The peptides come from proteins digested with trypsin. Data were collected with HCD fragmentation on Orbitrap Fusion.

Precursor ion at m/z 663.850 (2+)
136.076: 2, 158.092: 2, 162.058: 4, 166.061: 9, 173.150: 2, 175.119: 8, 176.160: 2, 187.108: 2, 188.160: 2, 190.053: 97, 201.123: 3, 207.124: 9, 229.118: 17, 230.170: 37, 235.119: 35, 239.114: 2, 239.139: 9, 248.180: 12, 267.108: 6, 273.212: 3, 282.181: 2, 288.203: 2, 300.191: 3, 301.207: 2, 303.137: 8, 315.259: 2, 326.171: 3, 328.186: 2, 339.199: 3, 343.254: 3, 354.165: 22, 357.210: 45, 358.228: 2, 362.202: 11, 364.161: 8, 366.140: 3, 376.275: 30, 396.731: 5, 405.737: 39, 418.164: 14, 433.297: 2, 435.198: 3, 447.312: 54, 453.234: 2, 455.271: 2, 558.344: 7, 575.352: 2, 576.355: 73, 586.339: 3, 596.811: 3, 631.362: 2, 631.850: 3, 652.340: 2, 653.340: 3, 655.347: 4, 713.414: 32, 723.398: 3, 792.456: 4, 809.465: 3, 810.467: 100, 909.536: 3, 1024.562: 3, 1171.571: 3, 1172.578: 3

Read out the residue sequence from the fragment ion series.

For the precursor at m/z 663.850 in charge state 2+, the neutral mass is 1325.685 Da.

y series, reading in from the C-terminus, initial value water plus a proton (19.018):
y1 376.275: +357.257 = K(+229.16)
y2 447.312: +71.037 = A
y3 576.355: +129.043 = E
y4 713.414: +137.059 = H
y5 810.467: +97.053 = P
y6 909.536: +99.069 = V
y7 1024.562: +115.026 = D
MH+ exceeds the last y ion by 302.13, corresponding to a stretch of undetermined residues

b ions in order from the N-terminus, measured from a proton (1.007):
b1 190.053: +189.046 = M(+15.99) with the terminal +42.01
b2 303.137: +113.084 = L/I
b3 418.164: +115.027 = D

The assignment is (ac)-M(ox)LDVPHEAK(tmt), and calculation gives its mass as 1325.685 Da. The steps do not tell L from I, so the letters chosen there are not shown by the ladders.

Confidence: very strong, 99%
Assignments: a1 = 162.058, b1 = 190.053, int(LD-28) = 201.123, int(PH-28) = 207.124, int(LD) = 229.118, tag ion = 230.170, int(PH) = 235.119, int(HE-28) = 239.114, b2-64 = 239.139, int(HE) = 267.108, b2 = 303.137, int(LDV) = 328.186, b3-64 = 354.165, y4(2+) = 357.210, int(PHE) = 364.161, y1 = 376.275, y5-18(2+) = 396.731, y5(2+) = 405.737, b3 = 418.164, int(PHEA) = 435.198, y2 = 447.312, b4-64 = 453.234, y6(2+) = 455.271, y3-18 = 558.344, y3 = 576.355, precursor-64(2+) = 631.850, y4 = 713.414, y5-18 = 792.456, y5 = 810.467, y6 = 909.536, y7 = 1024.562